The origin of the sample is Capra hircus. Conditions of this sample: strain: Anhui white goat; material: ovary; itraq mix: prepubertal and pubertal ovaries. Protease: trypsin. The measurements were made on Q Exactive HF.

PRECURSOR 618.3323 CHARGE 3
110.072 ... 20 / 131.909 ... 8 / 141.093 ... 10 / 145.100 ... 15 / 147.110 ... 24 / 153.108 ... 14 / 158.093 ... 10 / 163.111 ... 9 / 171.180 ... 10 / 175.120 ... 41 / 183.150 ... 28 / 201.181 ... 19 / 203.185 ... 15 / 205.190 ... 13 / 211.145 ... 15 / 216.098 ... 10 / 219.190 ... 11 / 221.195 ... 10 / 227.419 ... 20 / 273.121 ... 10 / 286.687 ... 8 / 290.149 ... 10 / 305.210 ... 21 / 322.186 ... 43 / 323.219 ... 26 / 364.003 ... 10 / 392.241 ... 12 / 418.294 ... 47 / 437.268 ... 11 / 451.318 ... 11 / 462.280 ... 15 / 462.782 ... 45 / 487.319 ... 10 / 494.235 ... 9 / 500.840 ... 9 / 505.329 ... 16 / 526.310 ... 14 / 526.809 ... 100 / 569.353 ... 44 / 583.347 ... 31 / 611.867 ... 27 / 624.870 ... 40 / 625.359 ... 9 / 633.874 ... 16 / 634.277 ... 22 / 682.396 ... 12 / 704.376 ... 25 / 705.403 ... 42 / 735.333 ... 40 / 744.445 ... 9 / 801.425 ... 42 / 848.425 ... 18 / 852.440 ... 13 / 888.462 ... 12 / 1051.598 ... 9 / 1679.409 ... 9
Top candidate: [+304.2054]-LTADM[+15.9949]ISPPLGDFR [near certain]
Elemental formula: C75[13C]7H133N20[15N]O25S | Precursor mass error: +2.3 ppm | Cleavages seen: 9 of 13 | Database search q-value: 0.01 | Taxon: Capra hircus | Observed mass: 1851.975 Da
Peak assignments:
y(1)+ 175.120
y(2)+ 322.186
y(4)+ 494.235
y(6)+ 704.376
y(7)+ 801.425
y(8)+ 888.462
b(1)+ 418.294
b(4)+ 705.403
b(5)+ 852.440
y(1)-NH3+ 158.093
whole tag 305.210